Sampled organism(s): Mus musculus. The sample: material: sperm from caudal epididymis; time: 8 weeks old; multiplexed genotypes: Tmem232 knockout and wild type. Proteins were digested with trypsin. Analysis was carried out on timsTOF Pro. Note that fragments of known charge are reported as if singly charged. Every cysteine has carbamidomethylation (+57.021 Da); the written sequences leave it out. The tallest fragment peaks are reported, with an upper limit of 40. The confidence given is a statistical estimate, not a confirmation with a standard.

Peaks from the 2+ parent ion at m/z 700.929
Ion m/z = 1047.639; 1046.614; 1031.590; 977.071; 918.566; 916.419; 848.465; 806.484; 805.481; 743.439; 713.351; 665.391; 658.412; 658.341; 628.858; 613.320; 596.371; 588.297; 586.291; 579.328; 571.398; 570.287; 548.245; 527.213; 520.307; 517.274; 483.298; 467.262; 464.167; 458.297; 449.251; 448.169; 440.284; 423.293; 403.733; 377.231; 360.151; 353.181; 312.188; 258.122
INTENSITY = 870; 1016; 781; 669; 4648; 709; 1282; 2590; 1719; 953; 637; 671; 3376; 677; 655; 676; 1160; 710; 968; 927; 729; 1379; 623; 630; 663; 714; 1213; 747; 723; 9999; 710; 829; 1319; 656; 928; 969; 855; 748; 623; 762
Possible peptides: {"LLQQLFSIPLTK": "fairly high"}
Modifications: none
Protein: Myosin-IIIb (Myo3b, Q1EG27)
Protein positions: 859-870
Taxon: Mus musculus
Residues the ladder does not order: L1-Q3, S7-I8, P9-K12
Identified fragments: 440.284 is y4-H2O, 458.297 is y4, 483.298 is b4, 517.274 is int(QQLF), 579.328 is y10-NH3(2+), 596.371 is b5, 658.412 is y6, 743.439 is b6, 805.481 is y7, 918.566 is y8, 1046.614 is y9